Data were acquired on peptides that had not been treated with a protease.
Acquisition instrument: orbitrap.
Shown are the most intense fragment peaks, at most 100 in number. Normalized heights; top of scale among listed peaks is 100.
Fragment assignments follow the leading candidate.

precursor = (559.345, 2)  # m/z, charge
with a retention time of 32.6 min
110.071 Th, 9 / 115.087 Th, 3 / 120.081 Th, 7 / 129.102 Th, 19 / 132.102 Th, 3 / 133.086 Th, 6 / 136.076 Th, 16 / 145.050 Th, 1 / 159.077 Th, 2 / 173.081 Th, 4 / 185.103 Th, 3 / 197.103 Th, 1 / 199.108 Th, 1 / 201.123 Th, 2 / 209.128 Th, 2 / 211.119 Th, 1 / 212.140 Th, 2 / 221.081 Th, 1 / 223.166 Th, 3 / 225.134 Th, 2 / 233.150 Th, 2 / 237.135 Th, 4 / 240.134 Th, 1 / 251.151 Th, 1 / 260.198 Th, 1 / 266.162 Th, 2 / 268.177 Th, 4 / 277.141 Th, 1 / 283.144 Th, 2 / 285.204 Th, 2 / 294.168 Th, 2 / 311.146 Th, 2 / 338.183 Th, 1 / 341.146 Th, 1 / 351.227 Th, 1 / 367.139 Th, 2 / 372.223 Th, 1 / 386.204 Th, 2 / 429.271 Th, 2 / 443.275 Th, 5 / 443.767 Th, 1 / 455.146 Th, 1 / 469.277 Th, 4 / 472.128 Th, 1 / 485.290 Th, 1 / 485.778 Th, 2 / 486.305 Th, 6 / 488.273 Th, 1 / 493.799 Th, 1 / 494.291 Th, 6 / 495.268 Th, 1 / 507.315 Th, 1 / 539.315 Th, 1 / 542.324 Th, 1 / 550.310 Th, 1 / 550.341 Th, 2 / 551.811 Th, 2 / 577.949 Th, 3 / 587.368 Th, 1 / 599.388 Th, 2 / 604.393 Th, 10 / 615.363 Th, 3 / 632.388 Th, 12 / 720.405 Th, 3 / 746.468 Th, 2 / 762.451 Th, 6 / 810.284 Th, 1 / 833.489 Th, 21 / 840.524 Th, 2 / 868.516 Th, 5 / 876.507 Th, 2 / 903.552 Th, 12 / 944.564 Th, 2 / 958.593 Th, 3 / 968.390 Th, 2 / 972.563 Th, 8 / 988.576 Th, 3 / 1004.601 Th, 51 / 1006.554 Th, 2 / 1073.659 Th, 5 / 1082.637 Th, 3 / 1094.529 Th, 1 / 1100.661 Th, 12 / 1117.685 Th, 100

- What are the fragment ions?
  y1 +L: 132.102
y2 +T: 233.150
y4 +PR: 486.305
y5 +I: 599.388
y6 +Y: 762.451
y7 +A: 833.489
b2 +KR: 285.204
b5 +AYI: 632.388
b7^2+ +PR: 443.275
b8^2+ +T: 493.799
y3-NH3: 372.223
y4-NH3: 469.277
y8-NH3: 972.563
b2-NH3: 268.177
b4-H2O^2+: 251.151
b5-NH3: 615.363
b7-NH3: 868.516
b8-NH3^2+: 485.290
a5: 604.393
p-H2O^2+: 550.341
p: 1117.685
immonium Y: 136.076

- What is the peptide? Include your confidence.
  KRAYIPRTL
ID confidence: confident

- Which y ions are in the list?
  y1, y2, y4, y5, y6 and y7.

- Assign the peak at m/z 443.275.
  The ion observed at m/z 443.275 is b7^2+. It represents the first 7 residues (KRAYIPR), charge 2+.

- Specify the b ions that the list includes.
  b2, b5, b7 and b8.

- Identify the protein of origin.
  Serine/threonine-protein kinase RIO1 (RIOK1, Q9BRS2), residues 426 to 434.